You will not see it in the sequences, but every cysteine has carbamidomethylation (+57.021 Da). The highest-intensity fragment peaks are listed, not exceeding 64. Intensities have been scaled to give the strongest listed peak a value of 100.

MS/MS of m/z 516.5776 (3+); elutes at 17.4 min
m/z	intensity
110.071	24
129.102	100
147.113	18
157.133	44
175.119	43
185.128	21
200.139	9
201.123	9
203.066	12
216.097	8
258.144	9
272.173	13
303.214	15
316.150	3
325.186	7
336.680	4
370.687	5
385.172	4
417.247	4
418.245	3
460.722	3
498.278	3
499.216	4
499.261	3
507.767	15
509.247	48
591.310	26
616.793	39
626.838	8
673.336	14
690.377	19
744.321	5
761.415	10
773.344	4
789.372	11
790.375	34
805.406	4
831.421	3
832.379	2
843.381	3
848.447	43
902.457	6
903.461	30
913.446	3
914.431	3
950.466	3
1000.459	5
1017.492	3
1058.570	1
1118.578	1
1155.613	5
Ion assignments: y1 = 175.12, b2 = 203.07, b3 = 316.15, b4-18 = 385.17, y8^2 = 460.72, int. PASQD = 499.22, y9^2 = 509.25, y11^2 = 616.79, y12^2 = 673.34, y7-17 = 832.38, y9-17 = 1000.46, y9 = 1017.49
First choice: SDISQPASQDGMRR
Reliability: probable, 90%
Lower-ranked matches: none in contention
PTMs: none; Chemical formula: C60H102N22O24S; Mass error: -3.1 ppm; Bond coverage: 5 of 13; Protein match: Formin-binding protein 4 (FNBP4, Q8N3X1); Species: Homo sapiens; Neutral mass: 1546.711 Da; Order not shown by the fragments: S1-D2, S4-Q5, A7-R13

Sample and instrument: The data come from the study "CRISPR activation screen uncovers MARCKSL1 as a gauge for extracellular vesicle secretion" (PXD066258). Sample source (organism): Homo sapiens. TurboID streptavidin pull-down gel bands; reduction, alkylation, in-gel trypsin digestion. Protein cleavage by trypsin. The technique used to fragment the peptides was HCD.